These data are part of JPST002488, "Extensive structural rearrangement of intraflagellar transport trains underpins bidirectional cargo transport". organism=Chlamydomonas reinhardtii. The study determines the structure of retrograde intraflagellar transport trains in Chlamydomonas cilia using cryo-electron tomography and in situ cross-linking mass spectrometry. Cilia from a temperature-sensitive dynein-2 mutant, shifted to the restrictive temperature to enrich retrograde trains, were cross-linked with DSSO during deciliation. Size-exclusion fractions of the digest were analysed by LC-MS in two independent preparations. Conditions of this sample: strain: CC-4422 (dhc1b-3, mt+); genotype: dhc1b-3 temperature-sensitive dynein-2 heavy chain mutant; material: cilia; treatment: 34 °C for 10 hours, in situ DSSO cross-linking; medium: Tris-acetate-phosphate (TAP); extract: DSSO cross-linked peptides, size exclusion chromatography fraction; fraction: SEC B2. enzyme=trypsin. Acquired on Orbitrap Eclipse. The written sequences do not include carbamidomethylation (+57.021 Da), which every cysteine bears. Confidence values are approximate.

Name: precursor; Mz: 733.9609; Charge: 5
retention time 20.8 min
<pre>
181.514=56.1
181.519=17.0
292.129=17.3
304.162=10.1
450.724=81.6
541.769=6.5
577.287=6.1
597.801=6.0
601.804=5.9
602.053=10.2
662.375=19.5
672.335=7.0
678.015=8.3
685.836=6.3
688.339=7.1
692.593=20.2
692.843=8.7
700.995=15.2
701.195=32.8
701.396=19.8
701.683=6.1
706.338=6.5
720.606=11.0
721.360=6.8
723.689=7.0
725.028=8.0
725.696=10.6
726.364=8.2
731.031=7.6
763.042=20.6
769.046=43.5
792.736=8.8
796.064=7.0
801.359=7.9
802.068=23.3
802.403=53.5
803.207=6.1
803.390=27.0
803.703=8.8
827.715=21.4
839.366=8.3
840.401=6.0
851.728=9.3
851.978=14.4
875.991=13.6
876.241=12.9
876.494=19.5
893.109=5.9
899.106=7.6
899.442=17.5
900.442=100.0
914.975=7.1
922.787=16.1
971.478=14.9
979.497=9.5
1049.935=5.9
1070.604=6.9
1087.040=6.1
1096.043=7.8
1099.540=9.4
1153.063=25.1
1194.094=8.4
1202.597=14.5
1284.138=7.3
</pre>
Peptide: EIKLEAPHGDELPSRGFDAGANVYQAPPSSLDER
Match confidence: good
Theoretical neutral mass: 3664.7758 Da
Explained intensity: 51%
Ion assignments: [(292.129, "internal-YQ"), (304.162, "y2"), (450.724, "y8(2+)"), (672.335, "y12-H2O(2+)"), (688.339, "b19(3+)"), (706.338, "y6"), (731.031, "b21(3+)"), (769.046, "b22(3+)"), (802.068, "b23(3+)"), (802.403, "b23(3+) M+1"), (803.390, "y7"), (899.106, "b25(3+)"), (899.442, "b25(3+) M+1"), (900.442, "y8"), (922.787, "b26(3+)"), (971.478, "y9"), (1087.040, "b21-H2O(2+)"), (1096.043, "b21(2+)"), (1099.540, "y10"), (1153.063, "b22(2+)"), (1194.094, "b23-NH3(2+)"), (1202.597, "b23(2+)"), (1284.138, "b24(2+)")]